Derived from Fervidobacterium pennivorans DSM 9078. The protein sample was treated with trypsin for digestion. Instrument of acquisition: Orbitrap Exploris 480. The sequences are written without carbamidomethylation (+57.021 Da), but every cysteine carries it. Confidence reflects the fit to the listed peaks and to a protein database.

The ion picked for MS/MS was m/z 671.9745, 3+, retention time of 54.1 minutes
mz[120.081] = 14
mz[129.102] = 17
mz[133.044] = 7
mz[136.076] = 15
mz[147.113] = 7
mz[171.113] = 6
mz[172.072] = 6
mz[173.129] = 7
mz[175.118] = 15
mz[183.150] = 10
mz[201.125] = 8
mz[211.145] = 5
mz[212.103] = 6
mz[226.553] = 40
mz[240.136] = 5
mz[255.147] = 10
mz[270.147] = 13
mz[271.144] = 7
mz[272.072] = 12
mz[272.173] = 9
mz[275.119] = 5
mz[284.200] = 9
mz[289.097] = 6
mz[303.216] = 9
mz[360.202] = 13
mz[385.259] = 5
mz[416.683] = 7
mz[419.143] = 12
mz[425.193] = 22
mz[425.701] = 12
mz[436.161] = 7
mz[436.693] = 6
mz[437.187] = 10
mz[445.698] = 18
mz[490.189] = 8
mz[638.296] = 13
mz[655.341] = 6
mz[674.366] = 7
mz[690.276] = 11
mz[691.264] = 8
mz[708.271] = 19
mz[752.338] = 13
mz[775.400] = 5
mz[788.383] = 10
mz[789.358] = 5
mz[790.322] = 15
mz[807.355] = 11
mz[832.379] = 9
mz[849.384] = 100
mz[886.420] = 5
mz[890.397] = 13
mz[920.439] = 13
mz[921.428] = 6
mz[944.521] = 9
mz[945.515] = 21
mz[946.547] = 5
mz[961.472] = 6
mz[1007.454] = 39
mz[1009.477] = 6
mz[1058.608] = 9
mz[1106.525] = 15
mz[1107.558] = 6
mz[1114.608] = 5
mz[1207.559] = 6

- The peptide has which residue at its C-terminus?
  R (arginine).

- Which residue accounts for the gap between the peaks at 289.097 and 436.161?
  Spacing 147.064 -> phenylalanine (F), residue mass 147.068.

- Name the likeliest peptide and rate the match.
  QCFASNVTVSAPNYDNAR (prob. 99%)

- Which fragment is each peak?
  y1 at 175.118; y3 at 360.202; y5 at 638.296; y6 at 752.338; y7 at 849.384; y7^2 at 425.193; y8 at 920.439; y10 at 1106.525; y11 at 1207.559; b2 at 289.097; b3 at 436.161; b6 at 708.271; b7 at 807.355; b9 at 1007.454; y7-NH3^2 at 416.683; b2-NH3 at 272.072; b3-NH3 at 419.143; b6-H2O at 690.276; b6-NH3 at 691.264; b7-NH3 at 790.322; b8-H2O at 890.397; int(VT-CO) at 173.129; int(VT) at 201.125; int(PN) at 212.103; imm. F at 120.081; imm. C(cam) at 133.044; imm. Y at 136.076

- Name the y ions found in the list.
  y1, y3, y5, y6, y7, y8, y10 and y11.

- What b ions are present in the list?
  b2, b3, b6, b7 and b9.

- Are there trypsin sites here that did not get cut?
  No missed cleavages.